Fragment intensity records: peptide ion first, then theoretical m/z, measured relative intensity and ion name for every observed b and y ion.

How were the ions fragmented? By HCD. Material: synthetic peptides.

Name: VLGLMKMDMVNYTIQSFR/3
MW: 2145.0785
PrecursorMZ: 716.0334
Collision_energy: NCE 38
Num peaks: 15
175.119 64 y1
213.160 40 b2
270.181 36 b3
409.219 25 y3
537.278 59 y4
650.362 70 y5
751.410 100 y6
888.468 30 b8
914.473 60 y7
1019.509 27 b9
1028.516 63 y8
1127.584 19 y9
1258.625 13 y10
1373.652 12 y11
1504.692 18 y12

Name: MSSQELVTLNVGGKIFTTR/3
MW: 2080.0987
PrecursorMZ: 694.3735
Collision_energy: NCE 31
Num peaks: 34
175.119 10 y1
219.080 35 b2
276.167 4 y2
306.112 4 b3
377.214 8 y3
383.235 2 y6 2+
411.745 2 y7 2+
434.170 7 b4
489.790 8 y9 2+
524.283 20 y4
546.812 25 y10 2+
563.213 10 b5
603.354 27 y11 2+
637.367 16 y5
653.878 100 y12 2+
676.297 6 b6
703.412 99 y13 2+
759.954 81 y14 2+
765.462 4 y6
775.365 3 b7
822.483 13 y7
824.475 69 y15 2+
879.505 75 y8
888.504 14 y16 2+
903.477 2 b17 2+
932.020 32 y17 2+
975.536 32 y18 2+
978.573 18 y9
1092.616 38 y10
1103.540 2 b10
1205.700 13 y11
1306.748 26 y12
1405.816 7 y13
1518.900 2 y14

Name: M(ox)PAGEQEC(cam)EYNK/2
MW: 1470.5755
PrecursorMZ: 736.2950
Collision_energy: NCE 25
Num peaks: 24
147.113 17 y1
245.095 54 b2
261.156 30 y2
316.133 44 b3
373.154 8 b4
424.219 27 y3
485.700 5 y7 2+
502.197 14 b5
553.262 11 y4
578.732 1 y9 2+
614.251 26 y10 2+
630.255 8 b6
662.777 45 y11 2+
713.292 32 y5
759.298 11 b7
842.335 31 y6
919.328 5 b8
970.393 34 y7
1048.371 16 b9
1099.436 15 y8
1156.458 100 y9
1211.434 13 b10
1227.495 51 y10
1324.547 15 y11

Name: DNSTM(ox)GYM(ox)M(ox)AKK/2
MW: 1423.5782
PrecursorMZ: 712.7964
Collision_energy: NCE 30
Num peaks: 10
147.113 49 y1
230.077 100 b2
317.109 26 b3
493.280 30 y4
504.222 24 y8 2+
554.745 37 y9 2+
598.261 44 y10 2+
655.283 50 y11 2+
860.400 81 y7
1007.436 54 y8

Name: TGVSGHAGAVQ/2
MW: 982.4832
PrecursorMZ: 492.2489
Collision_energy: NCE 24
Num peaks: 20
147.076 65 y1
159.076 14 b2
246.145 7 y2
258.145 15 b3
317.182 2 y3
345.177 5 b4
369.680 10 b9 2+
413.214 6 y9 2+
419.214 21 b10 2+
441.725 1 y10 2+
539.257 2 b6
582.299 2 y6
610.294 3 b7
639.321 8 y7
667.316 3 b8
726.353 27 y8
738.353 40 b9
825.421 7 y9
837.421 100 b10
882.443 4 y10

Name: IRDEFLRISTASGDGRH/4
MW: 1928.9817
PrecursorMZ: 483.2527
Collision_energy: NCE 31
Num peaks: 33
156.077 53 y1
185.103 41 y3 2+
242.617 15 y4 2+
257.635 2 b4 2+
270.192 3 b2
271.128 32 y5 2+
310.843 2 b7 3+
312.178 2 y2
314.644 57 y6 2+
334.165 1 y10 3+
350.162 4 y7 2+
369.199 56 y3
377.549 2 b9 3+
385.219 6 b3
463.921 3 b12 3+
465.761 13 b7 2+
482.928 7 b13 3+
484.226 39 y4
514.262 9 b4
522.303 9 b8 2+
541.248 71 y5
565.819 29 b9 2+
592.311 17 b16 3+
616.343 99 b10 2+
628.280 53 y6
635.337 2 y12 2+
651.862 100 b11 2+
661.330 7 b5
695.378 15 b12 2+
699.317 6 y7
723.889 10 b13 2+
774.414 2 b6
781.402 18 b14 2+

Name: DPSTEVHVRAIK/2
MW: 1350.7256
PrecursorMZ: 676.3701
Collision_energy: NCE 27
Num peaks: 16
147.113 3 y1
487.335 3 y4
526.814 3 y9 2+
530.209 2 b5
546.775 8 b10 2+
570.330 7 y10 2+
586.404 3 y5
603.317 8 b11 2+
618.857 100 y11 2+
629.278 3 b6
723.462 8 y6
822.531 5 y7
951.573 3 y8
1052.621 2 y9
1139.653 3 y10
1205.627 2 b11

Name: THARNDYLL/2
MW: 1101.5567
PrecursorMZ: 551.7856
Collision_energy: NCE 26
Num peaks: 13
132.102 9 y1
239.114 20 b2
245.186 14 y2
310.151 3 b3
348.165 38 b6 2+
429.696 100 b7 2+
486.238 85 b8 2+
501.262 12 y8 2+
695.322 16 b6
793.420 3 y6
858.385 60 b7
864.457 32 y7
971.469 21 b8

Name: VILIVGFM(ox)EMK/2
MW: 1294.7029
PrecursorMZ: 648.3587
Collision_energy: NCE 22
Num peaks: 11
147.113 57 y1
213.160 83 b2
326.244 83 b3
439.328 48 b4
538.396 20 b5
542.282 33 y9 2+
701.300 24 y5
758.321 100 y6
857.390 83 y7
970.474 46 y8
1083.558 61 y9

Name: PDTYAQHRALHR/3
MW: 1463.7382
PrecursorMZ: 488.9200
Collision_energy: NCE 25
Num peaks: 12
175.119 6 y1
213.087 21 b2
314.135 7 b3
395.233 3 y6 2+
459.262 5 y7 2+
485.230 1 b8 2+
494.781 18 y8 2+
496.299 2 y4
576.313 24 y9 2+
626.837 93 y10 2+
645.821 6 b11 2+
684.350 100 y11 2+

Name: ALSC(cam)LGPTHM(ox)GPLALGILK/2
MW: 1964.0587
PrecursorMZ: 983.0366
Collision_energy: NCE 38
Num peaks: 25
147.113 75 y1
185.128 57 b2
260.197 100 y2
272.160 21 b3
373.281 11 y3
430.302 55 y4
432.191 17 b4
543.386 30 y5
545.275 10 b5
571.260 2 b11 2+
583.342 3 y11 2+
602.297 9 b6
614.424 19 y6
619.786 8 b12 2+
676.328 4 b13 2+
710.903 4 y14 2+
824.560 14 y8
881.582 35 y9
937.456 26 b9
1028.617 9 y10
1141.513 10 b11
1165.676 3 y11
1420.798 3 y14
1422.687 4 b14
1592.792 2 b16

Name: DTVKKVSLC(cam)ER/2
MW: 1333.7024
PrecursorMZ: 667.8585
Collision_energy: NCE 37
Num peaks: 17
175.119 23 y1
217.082 23 b2
304.162 3 y2
316.150 2 b3
446.239 8 y7 2+
464.192 6 y3
510.287 23 y8 2+
559.821 5 y9 2+
572.340 5 b5
577.276 8 y4
610.345 5 y10 2+
664.308 56 y5
671.409 5 b6
763.377 92 y6
891.472 100 y7
1019.567 38 y8
1118.635 3 y9

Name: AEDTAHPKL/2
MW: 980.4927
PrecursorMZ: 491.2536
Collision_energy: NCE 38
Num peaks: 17
132.102 7 y1
201.087 64 b2
247.658 2 y4 2+
260.197 30 y2
316.114 12 b3
333.700 4 y6 2+
357.250 100 y3
391.214 3 y7 2+
417.162 4 b4
455.735 1 y8 2+
488.199 2 b5
494.309 16 y4
565.346 12 y5
625.258 4 b6
666.393 19 y6
781.420 53 y7
910.463 9 y8